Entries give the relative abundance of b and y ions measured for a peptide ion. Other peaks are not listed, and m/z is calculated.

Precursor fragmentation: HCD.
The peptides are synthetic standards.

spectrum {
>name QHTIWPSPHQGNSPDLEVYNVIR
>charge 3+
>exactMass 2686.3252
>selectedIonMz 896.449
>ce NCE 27
• 175.119|7 = y1
• 266.125|22 = b2
• 288.203|2 = y2
• 367.172|7 = b3
• 480.257|7 = b4
• 501.314|3 = y4
• 542.770|2 = b9(2+)
• 606.799|2 = b10(2+)
• 609.330|4 = y10(2+)
• 652.846|2 = y11(2+)
• 664.378|7 = y5
• 666.336|11 = b5
• 735.847|1 = b13(2+)
• 763.446|8 = y6
• 802.407|3 = y14(2+)
• 850.421|2 = b7
• 870.937|7 = y15(2+)
• 892.489|8 = y7
• 919.463|35 = y16(2+)
• 947.473|1 = b8
• 962.979|6 = y17(2+)
• 1005.573|10 = y8
• 1011.506|100 = y18(2+)
• 1084.532|2 = b9
• 1104.545|65 = y19(2+)
• 1120.600|3 = y9
• 1161.087|12 = y20(2+)
• 1211.611|28 = y21(2+)
• 1212.591|24 = b10
• 1217.652|24 = y10
• 1304.684|6 = y11
• 1418.727|3 = y12
• 1475.749|12 = y13
}

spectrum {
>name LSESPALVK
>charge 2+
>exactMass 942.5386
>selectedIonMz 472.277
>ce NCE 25
• 147.113|5 = y1
• 201.123|43 = b2
• 246.181|5 = y2
• 264.181|3 = y5(2+)
• 307.697|1 = y6(2+)
• 330.166|2 = b3
• 359.265|3 = y3
• 372.219|1 = y7(2+)
• 415.735|4 = y8(2+)
• 417.198|3 = b4
• 430.302|1 = y4
• 527.355|23 = y5
• 585.288|2 = b6
• 614.387|40 = y6
• 698.372|1 = b7
• 743.430|94 = y7
• 797.440|1 = b8
• 830.462|100 = y8
}

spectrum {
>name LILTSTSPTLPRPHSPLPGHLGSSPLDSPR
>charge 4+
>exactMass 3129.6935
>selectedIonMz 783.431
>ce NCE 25
• 175.119|1 = y1
• 227.175|100 = b2
• 272.172|1 = y2
• 340.259|25 = b3
• 342.687|1 = y6(2+)
• 359.204|12 = y3
• 441.307|16 = b4
• 474.231|1 = y4
• 514.772|1 = y10(2+)
• 528.339|3 = b5
• 583.302|3 = y11(2+)
• 587.315|1 = y5
• 617.655|4 = y18(3+)
• 629.387|2 = b6
• 660.339|16 = y13(2+)
• 684.367|6 = y6
• 701.729|2 = b20(3+)
• 702.040|9 = y20(3+)
• 716.419|2 = b7
• 739.423|2 = b21(3+)
• 765.407|5 = y15(2+)
• 771.400|3 = y7
• 773.417|2 = y22(3+)
• 801.454|1 = b15(2+)
• 805.768|46 = y23(3+)
• 808.923|2 = y16(2+)
• 816.452|1 = b24(3+)
• 834.779|27 = y24(3+)
• 858.432|3 = y8
• 868.461|31 = y25(3+)
• 877.453|1 = y17(2+)
• 897.472|50 = y26(3+)
• 906.523|3 = b17(2+)
• 915.453|16 = y9
• 925.979|9 = y18(2+)
• 931.154|67 = y27(3+)
• 968.849|60 = y28(3+)
• 1004.030|1 = y19(2+)
• 1006.544|1 = y29(3+)
• 1028.537|5 = y10
• 1052.556|4 = y20(2+)
• 1208.148|4 = y23(2+)
• 1319.670|1 = y13
}

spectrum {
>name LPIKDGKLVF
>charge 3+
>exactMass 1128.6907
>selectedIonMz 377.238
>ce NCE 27
• 166.086|36 = y1
• 211.144|30 = b2
• 226.665|1 = b4(2+)
• 265.155|12 = y2
• 284.179|8 = b5(2+)
• 312.689|1 = b6(2+)
• 376.737|17 = b7(2+)
• 378.239|2 = y3
• 403.742|21 = y7(2+)
• 433.279|3 = b8(2+)
• 452.323|1 = b4
• 460.284|13 = y8(2+)
• 482.813|3 = b9(2+)
• 506.334|2 = y4
• 508.811|100 = y9(2+)
• 563.355|25 = y5
• 567.350|1 = b5
• 624.372|2 = b6
• 678.382|22 = y6
• 752.466|11 = b7
• 806.477|39 = y7
• 865.551|1 = b8
• 919.561|5 = y8
}

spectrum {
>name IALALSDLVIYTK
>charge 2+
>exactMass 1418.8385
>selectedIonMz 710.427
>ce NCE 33
• 147.113|7 = y1
• 185.128|100 = b2
• 248.160|14 = y2
• 298.213|56 = b3
• 369.250|36 = b4
• 411.224|36 = y3
• 482.334|3 = b5
• 524.308|29 = y4
• 526.305|1 = y9(2+)
• 569.366|1 = b6
• 618.366|1 = y11(2+)
• 623.376|12 = y5
• 684.393|4 = b7
• 736.460|10 = y6
• 797.477|2 = b8
• 851.487|14 = y7
• 896.545|2 = b9
• 938.519|56 = y8
• 1051.603|41 = y9
• 1122.641|35 = y10
• 1235.725|15 = y11
• 1306.762|7 = y12
}

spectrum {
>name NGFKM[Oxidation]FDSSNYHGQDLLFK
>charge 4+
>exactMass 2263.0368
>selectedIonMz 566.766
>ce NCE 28
• 147.113|17 = y1
• 172.072|9 = b2
• 294.181|18 = y2
• 297.639|2 = b5(2+)
• 319.140|9 = b3
• 371.173|5 = b6(2+)
• 407.265|7 = y3
• 428.687|3 = b7(2+)
• 447.235|3 = b4
• 479.261|11 = y8(2+)
• 520.349|8 = y4
• 560.793|7 = y9(2+)
• 594.270|7 = b5
• 617.814|23 = y10(2+)
• 649.309|39 = y16(3+)
• 661.330|37 = y11(2+)
• 698.331|18 = y17(3+)
• 704.846|100 = y12(2+)
• 717.339|43 = y18(3+)
• 762.360|32 = y13(2+)
• 820.456|21 = y7
• 835.894|18 = y14(2+)
• 909.412|10 = y15(2+)
• 957.515|12 = y8
}

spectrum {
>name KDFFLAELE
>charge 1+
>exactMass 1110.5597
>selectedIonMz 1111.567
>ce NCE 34
• 148.060|7 = y1
• 244.129|87 = b2
• 391.198|70 = b3
• 538.266|63 = b4
• 574.308|7 = y5
• 651.350|87 = b5
• 721.377|7 = y6
• 722.387|82 = b6
• 851.430|100 = b7
• 964.514|48 = b8
}

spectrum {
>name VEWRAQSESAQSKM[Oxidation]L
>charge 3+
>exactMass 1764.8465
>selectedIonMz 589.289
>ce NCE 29
• 132.102|18 = y1
• 229.118|74 = b2
• 279.137|30 = y2
• 311.665|9 = y5(2+)
• 407.232|17 = y3
• 429.217|7 = b7(2+)
• 494.264|44 = y4
• 537.254|13 = b9(2+)
• 571.299|32 = b4
• 622.323|28 = y5
• 642.336|8 = b5
• 676.335|11 = y12(2+)
• 693.360|28 = y6
• 769.375|100 = y13(2+)
• 770.394|59 = b6
• 780.392|41 = y7
• 833.896|45 = y14(2+)
• 857.426|15 = b7
• 986.469|24 = b8
• 996.467|11 = y9
• 1073.501|15 = b9
• 1144.538|15 = b10
}

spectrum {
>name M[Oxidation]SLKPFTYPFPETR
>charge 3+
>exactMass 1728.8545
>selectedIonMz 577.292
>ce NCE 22
• 235.075|3 = b2
• 251.635|10 = y4(2+)
• 276.167|5 = y2
• 325.169|1 = y5(2+)
• 348.159|3 = b3
• 360.691|1 = b6(2+)
• 373.695|92 = y6(2+)
• 405.209|1 = y3
• 411.215|9 = b7(2+)
• 455.227|16 = y7(2+)
• 476.254|1 = b4
• 492.747|16 = b8(2+)
• 502.262|63 = y4
• 505.751|1 = y8(2+)
• 541.273|13 = b9(2+)
• 573.307|1 = b5
• 614.807|3 = b10(2+)
• 627.811|1 = y10(2+)
• 649.330|15 = y5
• 663.334|1 = b11(2+)
• 691.859|2 = y11(2+)
• 720.375|3 = b6
• 746.383|100 = y6
• 748.401|3 = y12(2+)
• 791.917|3 = y13(2+)
• 821.423|33 = b7
• 909.446|3 = y7
• 984.486|39 = b8
• 1010.494|1 = y8
• 1228.607|2 = b10
• 1254.615|1 = y10
}

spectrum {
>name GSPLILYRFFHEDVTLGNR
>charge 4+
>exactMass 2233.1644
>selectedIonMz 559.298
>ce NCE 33
• 145.061|32 = b2
• 175.119|20 = y1
• 280.661|2 = y5(2+)
• 289.162|3 = y2
• 346.183|75 = y3
• 459.267|68 = y4
• 520.760|10 = y9(2+)
• 560.315|100 = y5
• 589.637|9 = y14(3+)
• 627.332|36 = y15(3+)
• 659.383|54 = y6
• 665.027|29 = y16(3+)
• 697.378|49 = y17(3+)
• 774.410|47 = y7
• 827.410|34 = y13(2+)
• 883.952|63 = y14(2+)
• 903.453|24 = y8
• 940.494|68 = y15(2+)
• 997.036|23 = y16(2+)
}